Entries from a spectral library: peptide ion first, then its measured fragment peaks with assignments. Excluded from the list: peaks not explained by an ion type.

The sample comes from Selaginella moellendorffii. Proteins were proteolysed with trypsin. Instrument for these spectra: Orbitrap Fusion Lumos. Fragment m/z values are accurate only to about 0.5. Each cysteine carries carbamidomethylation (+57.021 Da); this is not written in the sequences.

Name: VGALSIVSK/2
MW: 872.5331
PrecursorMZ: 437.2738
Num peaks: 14
157.13 19 b2
228.16 12 b3
333.36 10 y3
341.29 8 b4
359.22 7 y7 2+
428.04 100 precursor-H2O 2+
533.41 71 y5
534.45 21 y5 iso1
646.59 43 y6
647.54 20 y6 iso1
717.63 77 y7
718.65 28 y7 iso1
774.62 64 y8
775.65 28 y8 iso1
Assignment confidence: high, 99%

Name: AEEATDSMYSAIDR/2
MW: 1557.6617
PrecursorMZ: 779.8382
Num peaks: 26
474.42 16 y4
502.46 11 b5
561.35 64 y5
562.33 20 y5 iso1
599.30 17 b6-H2O
617.39 12 b6
704.30 22 b7
724.53 92 y6
725.55 20 y6 iso1
771.06 100 precursor-H2O 2+
835.59 16 b8
855.62 35 y7
942.60 54 y8
943.69 14 y8 iso1
998.54 44 b9
999.61 22 b9 iso1
1057.68 76 y9
1058.73 30 y9 iso1
1067.47 14 b10-H2O
1138.53 13 b11-H2O
1158.80 60 y10
1159.76 22 y10 iso1
1229.87 18 y11
1230.77 13 y11 iso1
1269.83 20 b12
1270.85 12 b12 iso1
Assignment confidence: high, 99%

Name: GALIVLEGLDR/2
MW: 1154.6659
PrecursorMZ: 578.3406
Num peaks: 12
355.33 8 b4
454.40 11 b5
458.06 10 y8 2+
460.35 24 y4
514.51 6 y9 2+
569.66 100 precursor-H2O 2+
589.50 8 y5
696.49 16 b7
702.64 25 y6
753.69 10 b8
801.65 20 y7
802.59 8 y7 iso1
Assignment confidence: high, 99%